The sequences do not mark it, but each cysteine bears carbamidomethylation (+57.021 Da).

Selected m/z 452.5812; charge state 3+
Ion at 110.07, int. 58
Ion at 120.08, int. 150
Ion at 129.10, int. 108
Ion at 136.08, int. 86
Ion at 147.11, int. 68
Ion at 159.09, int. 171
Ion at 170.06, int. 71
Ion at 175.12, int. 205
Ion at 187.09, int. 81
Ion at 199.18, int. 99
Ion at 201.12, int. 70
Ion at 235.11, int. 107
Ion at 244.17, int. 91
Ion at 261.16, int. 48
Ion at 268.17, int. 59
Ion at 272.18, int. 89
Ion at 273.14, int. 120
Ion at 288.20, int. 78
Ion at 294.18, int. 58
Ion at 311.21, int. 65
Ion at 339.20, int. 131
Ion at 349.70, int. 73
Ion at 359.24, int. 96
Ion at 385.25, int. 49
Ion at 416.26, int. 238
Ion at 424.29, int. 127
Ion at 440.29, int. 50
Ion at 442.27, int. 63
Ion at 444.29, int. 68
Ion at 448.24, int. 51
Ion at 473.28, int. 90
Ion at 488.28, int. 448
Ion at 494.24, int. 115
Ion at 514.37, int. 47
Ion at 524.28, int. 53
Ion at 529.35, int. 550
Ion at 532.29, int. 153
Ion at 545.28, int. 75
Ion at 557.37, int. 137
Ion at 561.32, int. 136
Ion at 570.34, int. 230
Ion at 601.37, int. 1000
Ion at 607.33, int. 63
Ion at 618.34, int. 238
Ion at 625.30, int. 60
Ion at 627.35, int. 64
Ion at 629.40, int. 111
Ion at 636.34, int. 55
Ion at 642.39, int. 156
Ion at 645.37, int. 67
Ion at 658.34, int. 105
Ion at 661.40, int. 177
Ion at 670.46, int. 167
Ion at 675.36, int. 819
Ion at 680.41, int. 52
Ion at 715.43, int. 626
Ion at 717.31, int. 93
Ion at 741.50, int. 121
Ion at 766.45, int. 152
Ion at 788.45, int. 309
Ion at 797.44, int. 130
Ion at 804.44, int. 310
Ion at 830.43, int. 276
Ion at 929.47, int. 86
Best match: HFM[Oxidation]LGIAPNLAR (confidence 90%)
PTMs: oxidation on M3
Chemical formula: C61H98N18O15S
Explained intensity: 9%
From protein: D-glucuronyl C5-epimerase (GLCE, O94923)
Organism: Homo sapiens
Measured neutral mass: 1354.722 Da
Peak assignments: 175.12 = y1, 359.24 = y3, 473.28 = y4, 570.34 = y5, 273.14 = b4++, 110.07 = immonium H, 120.08 = immonium F

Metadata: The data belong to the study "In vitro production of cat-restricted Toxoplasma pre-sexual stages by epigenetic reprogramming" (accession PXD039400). The study covers Homo sapiens and Toxoplasma gondii RH. Sample details: strain: RH AP2XII-1 mAID / AP2XI-2 mAID; material: infected human foreskin fibroblast cells; genotype: AP2XII-1 and AP2XI-2 conditional double knockdown (auxin-inducible degron); treatment: indole-3-acetic acid (AP2 depletion); time: 48 h; medium: DMEM with 10% fetal bovine serum. Enzymatic digestion was performed using trypsin. These spectra were measured on Q Exactive HF.